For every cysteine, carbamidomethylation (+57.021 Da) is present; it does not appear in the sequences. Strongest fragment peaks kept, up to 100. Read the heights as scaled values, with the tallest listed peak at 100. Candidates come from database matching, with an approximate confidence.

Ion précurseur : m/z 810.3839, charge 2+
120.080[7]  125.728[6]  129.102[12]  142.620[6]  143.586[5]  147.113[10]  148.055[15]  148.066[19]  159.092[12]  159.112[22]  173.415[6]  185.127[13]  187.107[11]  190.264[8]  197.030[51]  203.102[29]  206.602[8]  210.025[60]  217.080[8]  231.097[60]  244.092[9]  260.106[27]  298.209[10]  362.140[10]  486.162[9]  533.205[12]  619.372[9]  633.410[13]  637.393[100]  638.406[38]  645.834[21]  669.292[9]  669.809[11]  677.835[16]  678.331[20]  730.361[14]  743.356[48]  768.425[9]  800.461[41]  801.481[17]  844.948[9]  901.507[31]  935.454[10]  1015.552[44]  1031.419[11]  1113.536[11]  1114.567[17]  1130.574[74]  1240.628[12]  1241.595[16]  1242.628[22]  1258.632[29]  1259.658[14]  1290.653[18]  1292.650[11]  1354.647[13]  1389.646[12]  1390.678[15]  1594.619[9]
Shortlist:
- TEMQDNTYPEILR(+10.01), 99%
Modifications: a heavy SILAC label on R13
Precursor error: -0.2 ppm
Matched intensity: 45%
Protein match: ATP-dependent RNA helicase DHX15 (DHX15, O43143)
Location: 492-504
Species: Homo sapiens
Precursor neutral mass: 1618.753 Da
Order not fixed by the main ion series: T1-E2, P9-I11
Explained peaks:
- 185.127: y1
- 203.102: a2
- 231.097: b2
- 244.092: internal QD
- 260.106: internal MQ
- 298.209: y2
- 362.140: b3
- 619.372: y5-H2O
- 637.393: y5
- 800.461: y6
- 901.507: y7
- 1015.552: y8
- 1113.536: y9-NH3
- 1130.574: y9
- 1240.628: y10-H2O
- 1241.595: y10-NH3
- 1258.632: y10
- 1389.646: y11

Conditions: The sample was prepared from Homo sapiens. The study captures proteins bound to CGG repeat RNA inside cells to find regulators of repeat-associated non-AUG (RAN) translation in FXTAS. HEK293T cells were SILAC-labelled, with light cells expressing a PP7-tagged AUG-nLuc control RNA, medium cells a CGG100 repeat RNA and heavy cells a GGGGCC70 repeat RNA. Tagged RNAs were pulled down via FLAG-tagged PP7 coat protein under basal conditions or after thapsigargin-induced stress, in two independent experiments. Recorded for this sample: strain: HEK293T; material: cells; extract: FLAG pull-down of PP7-tagged RNA. Enzyme used for proteolysis: trypsin. Spectra were recorded on Orbitrap Fusion using HCD fragmentation.